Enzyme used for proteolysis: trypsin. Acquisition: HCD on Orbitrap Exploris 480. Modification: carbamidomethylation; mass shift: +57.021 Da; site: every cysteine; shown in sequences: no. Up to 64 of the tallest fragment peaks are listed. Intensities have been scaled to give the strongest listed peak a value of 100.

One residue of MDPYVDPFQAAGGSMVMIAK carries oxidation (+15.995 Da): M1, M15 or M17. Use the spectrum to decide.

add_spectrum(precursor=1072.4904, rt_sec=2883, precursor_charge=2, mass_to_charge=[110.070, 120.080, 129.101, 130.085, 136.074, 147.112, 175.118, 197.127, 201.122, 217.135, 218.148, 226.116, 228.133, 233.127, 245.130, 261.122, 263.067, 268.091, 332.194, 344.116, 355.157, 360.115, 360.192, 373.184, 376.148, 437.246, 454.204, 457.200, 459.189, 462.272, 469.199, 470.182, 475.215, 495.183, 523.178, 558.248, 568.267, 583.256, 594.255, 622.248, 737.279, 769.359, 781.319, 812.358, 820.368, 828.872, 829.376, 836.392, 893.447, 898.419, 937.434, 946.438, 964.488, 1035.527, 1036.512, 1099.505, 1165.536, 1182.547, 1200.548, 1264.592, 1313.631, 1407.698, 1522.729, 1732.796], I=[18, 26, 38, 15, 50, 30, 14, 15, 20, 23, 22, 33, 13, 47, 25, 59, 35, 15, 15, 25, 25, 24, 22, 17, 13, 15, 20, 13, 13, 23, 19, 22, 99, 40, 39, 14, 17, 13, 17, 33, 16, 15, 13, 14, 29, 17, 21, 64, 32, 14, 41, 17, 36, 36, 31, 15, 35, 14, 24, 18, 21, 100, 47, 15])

When tested against b_4 at 523.178, y_14 at 1407.698 and y_15 at 1522.729, the placement at M1 holds and the placement at M15 does not. The ions b_4 at 523.178, y_14 at 1407.698 and y_15 at 1522.729 fit M1 and not M17. Modification site M1, peptide M[Oxidation]DPYVDPFQAAGGSMVMIAK.

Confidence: very likely, 90%
Interpreted peaks: 147.112: y_1; 218.148: y_2; 462.272: y_4; 893.447: y_9; 964.488: y_10; 1035.527: y_11; 1407.698: y_14; 1522.729: y_15; 263.067: b_2; 360.115: b_3; 523.178: b_4; 622.248: b_5; 737.279: b_6; 129.101: y_1-H2O; 130.085: y_1-NH3; 201.122: y_2-NH3; 558.248: b_5-CH4SO; 594.255: a_5; 360.192: internal PYV; 373.184: internal PFQ; 376.148: internal DPY; 475.215: internal DPYV; 120.080: F immonium; 136.074: Y immonium